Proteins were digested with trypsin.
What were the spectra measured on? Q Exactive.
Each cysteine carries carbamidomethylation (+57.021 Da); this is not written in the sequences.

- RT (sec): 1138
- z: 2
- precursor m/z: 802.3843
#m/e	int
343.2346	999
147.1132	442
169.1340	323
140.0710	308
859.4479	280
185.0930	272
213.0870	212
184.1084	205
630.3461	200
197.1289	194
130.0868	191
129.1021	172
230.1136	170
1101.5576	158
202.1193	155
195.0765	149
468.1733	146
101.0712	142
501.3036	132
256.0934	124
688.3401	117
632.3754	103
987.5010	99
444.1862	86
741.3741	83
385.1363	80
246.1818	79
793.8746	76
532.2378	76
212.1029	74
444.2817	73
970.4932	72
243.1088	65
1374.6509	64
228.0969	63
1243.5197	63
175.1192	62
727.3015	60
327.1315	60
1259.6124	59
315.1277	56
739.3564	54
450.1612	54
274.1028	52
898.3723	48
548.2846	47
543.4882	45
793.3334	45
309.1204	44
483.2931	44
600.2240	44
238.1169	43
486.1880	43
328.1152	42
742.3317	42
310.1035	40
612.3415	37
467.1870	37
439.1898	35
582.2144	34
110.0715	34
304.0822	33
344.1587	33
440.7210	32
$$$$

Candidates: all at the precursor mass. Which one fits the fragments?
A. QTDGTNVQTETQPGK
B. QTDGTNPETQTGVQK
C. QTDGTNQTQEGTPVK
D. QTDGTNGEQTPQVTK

The peptide is QTDGTNQTQEGTPVK (C). b and y ions with a match: 6 for A, 6 for B, 11 for C and 6 for D.

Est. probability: 0.99
Fragment matches: 147.1132 y1; 246.1818 y2; 343.2346 y3; 444.2817 y4; 501.3036 y5; 630.3461 y6; 859.4479 y8; 1101.5576 y10; 1259.6124 y12; 1374.6509 y13; 230.1136 b2; 129.1021 y1-H2O; 130.0868 y1-NH3; 483.2931 y5-H2O; 612.3415 y6-H2O; 741.3741 y7-NH3; 970.4932 y9-NH3; 212.1029 b2-H2O; 213.0870 b2-NH3; 327.1315 b3-H2O; 328.1152 b3-NH3; 385.1363 b4-NH3; 486.1880 b5-NH3; 600.2240 b6-NH3; 727.3015 b7-H2O; 1243.5197 b12-H2O; 101.0712 a1; 202.1193 a2; 793.8746 parent-NH3 2+; 169.1340 internal-PV-CO; 197.1289 internal-PV; 243.1088 internal-NQ; 256.0934 internal-TDG-H2O; 274.1028 internal-TDG; 315.1277 internal-QEG; 344.1587 internal-TNQ